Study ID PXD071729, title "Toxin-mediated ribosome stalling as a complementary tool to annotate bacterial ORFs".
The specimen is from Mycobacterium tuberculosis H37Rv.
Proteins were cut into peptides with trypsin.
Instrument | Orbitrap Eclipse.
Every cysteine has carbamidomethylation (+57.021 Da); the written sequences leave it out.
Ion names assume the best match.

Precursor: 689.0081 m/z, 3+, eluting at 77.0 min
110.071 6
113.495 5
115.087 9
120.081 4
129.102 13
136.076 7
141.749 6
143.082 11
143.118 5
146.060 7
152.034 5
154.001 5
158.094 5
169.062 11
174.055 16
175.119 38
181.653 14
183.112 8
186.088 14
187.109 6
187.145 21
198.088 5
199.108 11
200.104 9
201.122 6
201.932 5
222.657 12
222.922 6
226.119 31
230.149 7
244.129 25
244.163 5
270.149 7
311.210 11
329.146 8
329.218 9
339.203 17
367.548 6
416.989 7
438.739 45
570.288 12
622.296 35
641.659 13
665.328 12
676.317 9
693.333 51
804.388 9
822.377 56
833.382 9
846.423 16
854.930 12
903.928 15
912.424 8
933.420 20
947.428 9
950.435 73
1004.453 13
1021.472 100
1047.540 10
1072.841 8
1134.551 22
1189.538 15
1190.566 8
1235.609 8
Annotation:
175.119,y1
222.657,y3++
438.739,y7++
854.930,y14++
912.424,y15++
665.328,y17+++
143.082,b2
1189.538,b11
158.094,y1-NH3
846.423,y14-NH3++
903.928,y15-NH3++
115.087,a2
120.081,immonium F
136.076,immonium Y
First choice: AAVDFALDRDDYGPDLRR (90%)
Calculated mass: 2064.0025 Da
Explained intensity: 21%
Bond coverage: 7 of 17
From protein: UTP--glucose-1-phosphate uridylyltransferase (galU, O05576)
Residues: 278-295
Protein's organism: Mycobacterium tuberculosis
Neutral mass: 2064.002 Da